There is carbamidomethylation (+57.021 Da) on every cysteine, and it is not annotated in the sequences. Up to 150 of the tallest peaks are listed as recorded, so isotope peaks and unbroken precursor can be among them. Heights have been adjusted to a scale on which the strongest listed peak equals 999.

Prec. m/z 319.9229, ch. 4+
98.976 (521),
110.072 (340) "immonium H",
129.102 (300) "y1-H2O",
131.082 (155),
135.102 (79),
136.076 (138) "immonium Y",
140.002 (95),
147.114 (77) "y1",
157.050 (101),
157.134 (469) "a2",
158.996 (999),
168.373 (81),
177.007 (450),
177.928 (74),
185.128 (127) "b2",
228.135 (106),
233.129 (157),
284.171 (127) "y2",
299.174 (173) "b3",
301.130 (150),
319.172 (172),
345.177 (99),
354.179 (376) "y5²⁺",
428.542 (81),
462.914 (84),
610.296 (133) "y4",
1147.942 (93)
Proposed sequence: ALNLSAPYYHK
Confidence: very strong, 99%
Modified residues: none
Elemental formula: C60H89N15O16
Calculated monoisotopic mass: 1275.6612 Da
Matched intensity: 39%
Bond coverage: 6 of 10
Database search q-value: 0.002
Neutral mass: 1275.662 Da
Residues whose order the peaks leave open: A1-L2, L4-A6

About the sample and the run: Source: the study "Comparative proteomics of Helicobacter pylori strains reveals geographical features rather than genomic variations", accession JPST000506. Conditions of this sample: organism: Helicobacter pylori. Digested with trypsin.